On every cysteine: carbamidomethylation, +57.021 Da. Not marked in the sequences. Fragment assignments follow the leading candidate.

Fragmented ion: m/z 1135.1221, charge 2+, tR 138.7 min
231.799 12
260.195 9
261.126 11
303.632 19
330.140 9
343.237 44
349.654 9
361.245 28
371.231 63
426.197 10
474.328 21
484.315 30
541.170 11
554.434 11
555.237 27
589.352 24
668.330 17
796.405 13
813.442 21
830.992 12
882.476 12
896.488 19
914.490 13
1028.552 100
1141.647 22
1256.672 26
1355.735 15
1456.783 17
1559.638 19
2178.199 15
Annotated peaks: y2 = 260.195, internal-SNQ = 330.140, a3 = 343.237, y3 = 361.245, b3 = 371.231, y4 = 474.328, b4 = 484.315, internal-PENVD = 555.237, y5 = 589.352, b7-17 = 796.405, b7 = 813.442, b8-18 = 896.488, b8 = 914.490, y9 = 1028.552, y10 = 1141.647, y11 = 1256.672, y12 = 1355.735, y13 = 1456.783
Best candidate: (fo)-KTILSNQTVDIPENVDITLK - good, 90%
Modified residues: formylation on the N-terminus
Chemical formula: C99H169N25O35
Calculated monoisotopic mass: 2268.2213 Da
Error: +3.7 ppm
Matched intensity: 76%
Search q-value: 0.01

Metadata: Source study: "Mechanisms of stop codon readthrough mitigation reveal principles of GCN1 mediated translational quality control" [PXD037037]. The study covers Caenorhabditis elegans and Homo sapiens. The enzyme used for digestion was trypsin. The instrument in this experiment was Q Exactive HF; ions were fragmented by HCD.